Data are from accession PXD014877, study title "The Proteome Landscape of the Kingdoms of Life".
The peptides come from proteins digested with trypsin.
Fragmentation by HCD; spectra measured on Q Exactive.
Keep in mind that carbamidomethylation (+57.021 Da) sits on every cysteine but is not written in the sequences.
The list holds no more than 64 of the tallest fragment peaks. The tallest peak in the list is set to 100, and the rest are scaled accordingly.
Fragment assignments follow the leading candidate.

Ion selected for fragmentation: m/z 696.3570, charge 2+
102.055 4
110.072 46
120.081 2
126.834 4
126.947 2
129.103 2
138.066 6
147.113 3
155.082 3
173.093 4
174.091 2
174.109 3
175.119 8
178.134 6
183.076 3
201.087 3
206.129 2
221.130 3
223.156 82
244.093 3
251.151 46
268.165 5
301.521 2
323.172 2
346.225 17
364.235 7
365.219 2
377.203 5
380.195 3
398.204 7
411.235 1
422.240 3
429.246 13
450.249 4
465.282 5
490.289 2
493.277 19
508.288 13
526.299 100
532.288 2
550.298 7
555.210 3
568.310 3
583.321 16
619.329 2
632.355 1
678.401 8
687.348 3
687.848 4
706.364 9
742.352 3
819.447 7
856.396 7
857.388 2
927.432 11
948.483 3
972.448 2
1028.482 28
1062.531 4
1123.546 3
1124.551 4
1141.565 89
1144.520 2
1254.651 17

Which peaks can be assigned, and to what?
175.119 is y(1) +R | 450.249 is y(3) +FQ | 742.352 is y(5) +YE | 856.396 is y(6) +N | 927.432 is y(7) +A | 1028.482 is y(8) +T | 1141.565 is y(9) +L | 1254.651 is y(10) +I | 251.151 is b(2) +HI | 364.235 is b(3) +L | 465.282 is b(4) +T | 1123.546 is y(9)-H2O | 346.225 is b(3)-H2O | 632.355 is b(6)-H2O | 223.156 is a(2) | 687.348 is p-H2O 2+ | 687.848 is p-NH3 2+ | 155.082 is int. TA-H2O | 173.093 is int. TA | 102.055 is Imm-E | 110.072 is Imm-H | 120.081 is Imm-F

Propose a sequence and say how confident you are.
HILTANYEFQR - confident, 99%
Likely interfering peptide: EAENELSEITEK, 2+, precursor 696.33. Ions: 147.113 is y(1) | 201.087 is b(2) | 377.203 is y(3) | 490.289 is y(4) | 619.329 is y(5) | 706.364 is y(6) | 819.447 is y(7) | 948.483 is y(8) | 1062.531 is y(9)